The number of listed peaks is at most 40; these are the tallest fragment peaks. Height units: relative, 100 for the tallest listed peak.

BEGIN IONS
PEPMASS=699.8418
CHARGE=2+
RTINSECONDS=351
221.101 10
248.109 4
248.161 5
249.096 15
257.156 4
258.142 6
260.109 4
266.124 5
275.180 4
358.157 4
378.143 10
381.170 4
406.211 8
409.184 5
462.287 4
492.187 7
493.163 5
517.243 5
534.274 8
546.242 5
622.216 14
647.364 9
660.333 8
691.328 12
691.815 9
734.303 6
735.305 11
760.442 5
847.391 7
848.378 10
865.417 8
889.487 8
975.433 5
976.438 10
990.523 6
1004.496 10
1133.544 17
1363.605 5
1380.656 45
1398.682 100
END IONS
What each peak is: y3 +MQK = 406.211; y4 +Q = 534.274; y5 +L = 647.364; y6 +L = 760.442; y7 +E = 889.487; y8 +D = 1004.496; y9 +E = 1133.544; b2 +QH = 266.124; b7 = 865.417; y2-NH3 = 258.142; y4-NH3 = 517.243; b2-NH3 = 249.096; b3-NH3 = 378.143; b4-H2O = 492.187; b4-NH3 = 493.163; b5-NH3 = 622.216; b6-H2O = 734.303; b6-NH3 = 735.305; b7-H2O = 847.391; b7-NH3 = 848.378; b8-NH3 = 976.438; p-NH3++ = 691.328; p = 1398.682; QM internal = 260.109
Top candidate: QHEDELLQMQK
Est. probability: 90%
Molecular formula: C58H95N17O21S
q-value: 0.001
Taxon: Dicentrarchus labrax
Neutral mass: 1397.669 Da
Order not fixed by the main ion series: Q1-H2, M9-K11

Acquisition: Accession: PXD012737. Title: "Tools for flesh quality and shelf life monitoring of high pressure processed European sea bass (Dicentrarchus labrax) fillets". The specimen is from Dicentrarchus labrax. The protein sample was treated with trypsin for digestion. The experiment used TripleTOF 5600 as its mass spectrometer.